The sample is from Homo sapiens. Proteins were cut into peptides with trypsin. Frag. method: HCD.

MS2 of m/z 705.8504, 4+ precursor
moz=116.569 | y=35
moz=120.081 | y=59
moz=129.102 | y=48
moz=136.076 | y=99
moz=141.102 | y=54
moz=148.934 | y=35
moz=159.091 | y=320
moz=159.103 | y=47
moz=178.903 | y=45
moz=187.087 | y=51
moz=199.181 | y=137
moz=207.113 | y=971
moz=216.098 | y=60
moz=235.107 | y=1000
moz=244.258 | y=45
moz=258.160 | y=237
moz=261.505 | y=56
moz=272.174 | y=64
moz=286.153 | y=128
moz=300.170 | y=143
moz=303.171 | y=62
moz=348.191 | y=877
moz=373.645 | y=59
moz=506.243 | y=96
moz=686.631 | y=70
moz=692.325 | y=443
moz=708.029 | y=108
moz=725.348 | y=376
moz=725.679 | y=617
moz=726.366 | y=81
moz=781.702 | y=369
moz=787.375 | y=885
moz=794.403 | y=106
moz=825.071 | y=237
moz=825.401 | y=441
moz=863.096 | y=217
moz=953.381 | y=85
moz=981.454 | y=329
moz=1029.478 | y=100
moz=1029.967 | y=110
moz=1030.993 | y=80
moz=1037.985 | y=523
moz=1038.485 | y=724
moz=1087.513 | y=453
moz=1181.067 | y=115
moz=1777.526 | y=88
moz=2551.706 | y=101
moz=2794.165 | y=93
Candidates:
* SFLIWVNEEDHTRVISMEKGGNMK (0.90)
Molecular formula: C123H194N34O38S2; Calculated monoisotopic mass: 2819.3735 Da; Error: -0.3 ppm; Share of listed intensity explained: 80%; Cleavages seen: 8 of 23; Protein: Creatine kinase U-type, mitochondrial (CKMT1A, P12532); Residues: 257-280; Observed mass: 2819.372 Da; Stretches of unproven order: S1-F2, N7-D10, H11-I15, S16-K19, G20-K24
Fragment ions:
120.08,Imm-F
129.10,y1-18
159.09,Imm-W
207.11,a2
235.11,b2
258.16,WV-28 internal
272.17,IW-28 internal
286.15,WV internal
300.17,IW internal
348.19,b3
506.24,y5
692.33,y18^3
725.35,y19^3
725.68,y19^3+i
787.38,y20^3
794.40,y14^2
825.07,y21^3
825.40,y21^3+i
981.45,y9
1029.48,y18-17^2
1037.99,y18^2
1038.49,y18^2+i
1087.51,y19^2